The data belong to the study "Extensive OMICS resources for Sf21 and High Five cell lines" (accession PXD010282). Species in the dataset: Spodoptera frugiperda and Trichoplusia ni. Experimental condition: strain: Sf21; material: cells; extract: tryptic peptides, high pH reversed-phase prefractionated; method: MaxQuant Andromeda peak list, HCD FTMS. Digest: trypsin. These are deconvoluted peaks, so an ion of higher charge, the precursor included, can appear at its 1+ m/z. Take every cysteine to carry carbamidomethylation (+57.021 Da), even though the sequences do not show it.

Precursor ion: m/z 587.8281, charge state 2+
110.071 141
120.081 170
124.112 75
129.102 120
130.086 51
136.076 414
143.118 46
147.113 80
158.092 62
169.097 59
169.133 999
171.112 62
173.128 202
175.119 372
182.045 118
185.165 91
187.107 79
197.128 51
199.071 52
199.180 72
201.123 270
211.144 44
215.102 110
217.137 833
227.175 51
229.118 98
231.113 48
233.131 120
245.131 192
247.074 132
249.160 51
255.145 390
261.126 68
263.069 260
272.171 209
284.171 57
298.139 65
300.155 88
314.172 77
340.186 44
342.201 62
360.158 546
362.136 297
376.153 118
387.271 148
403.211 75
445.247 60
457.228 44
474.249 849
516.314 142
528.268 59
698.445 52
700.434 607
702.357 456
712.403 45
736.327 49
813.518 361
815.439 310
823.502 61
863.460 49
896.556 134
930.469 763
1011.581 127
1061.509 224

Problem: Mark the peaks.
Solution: 175.119 is y1 | 387.271 is y3 | 516.314 is y4 | 700.434 is y6 | 813.518 is y7 | 215.102 is b2 | 362.136 is b3 | 158.092 is y1-NH3 | 896.556 is y8-CH4SO | 1011.581 is y9-CH4SO | 298.139 is b3-CH4SO | 187.107 is a2

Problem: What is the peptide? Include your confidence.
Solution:
1. VDM(+15.99)LLAELVR 99%

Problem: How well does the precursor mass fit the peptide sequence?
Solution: Calculated m/z: 587.8286; error: -0.9 ppm.

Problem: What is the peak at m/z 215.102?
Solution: It is b2 at m/z 215.102: the first 2 residues (VD), charge 1+.

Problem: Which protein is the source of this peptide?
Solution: Mediator of RNA polymerase II transcription subunit 6 (LOC118275547, A0A2H1WZB3, Spodoptera frugiperda), residues 192 to 201.